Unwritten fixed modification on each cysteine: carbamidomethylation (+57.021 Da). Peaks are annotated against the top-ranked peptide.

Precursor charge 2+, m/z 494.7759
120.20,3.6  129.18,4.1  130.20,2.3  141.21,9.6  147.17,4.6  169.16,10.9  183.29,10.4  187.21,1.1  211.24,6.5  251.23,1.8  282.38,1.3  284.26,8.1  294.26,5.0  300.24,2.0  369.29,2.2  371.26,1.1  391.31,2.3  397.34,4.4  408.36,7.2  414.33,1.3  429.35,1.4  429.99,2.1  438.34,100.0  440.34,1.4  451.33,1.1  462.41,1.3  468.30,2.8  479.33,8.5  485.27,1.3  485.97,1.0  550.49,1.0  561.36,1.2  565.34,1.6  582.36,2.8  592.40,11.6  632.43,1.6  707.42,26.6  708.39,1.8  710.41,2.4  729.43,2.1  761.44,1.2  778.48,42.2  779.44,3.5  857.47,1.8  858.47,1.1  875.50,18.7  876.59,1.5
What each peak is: 147.17 y1 | 294.26 y2 | 408.36 y3 | 479.33 y4 | 592.40 y5 | 707.42 y6 | 778.48 y7 | 875.50 y8 | 438.34 y8²⁺ | 211.24 b2 | 397.34 b4 | 129.18 y1-H2O | 391.31 y3-NH3 | 183.29 a2 | 369.29 a4 | 120.20 imm(F) | 708.39 y6 13C | 779.44 y7 13C | 876.59 y8 13C
What it could be:
  LPADLANFK (confidence 0.99)
PTMs: none
Molecular formula: C46H73N11O13
Calculated monoisotopic mass: 987.5389 Da
Precursor mass error: -1.7 ppm
Share of listed intensity explained: 79%
Backbone bonds with an ion: 8 of 8
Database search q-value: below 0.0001
Protein: dihydrofolate reductase (SPN3US_0058, G5DEF1)
Residues: 17-25
Order not fixed by the main ion series: none

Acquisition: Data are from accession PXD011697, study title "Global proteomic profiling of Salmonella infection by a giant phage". organism=Salmonella phage SPN3US. The sample: material: cells; medium: M9CA medium with glucose. Digestion: trypsin. Analysis was carried out on Orbitrap Fusion Lumos. Fragments were measured at unit resolution, so match them within 0.5 m/z.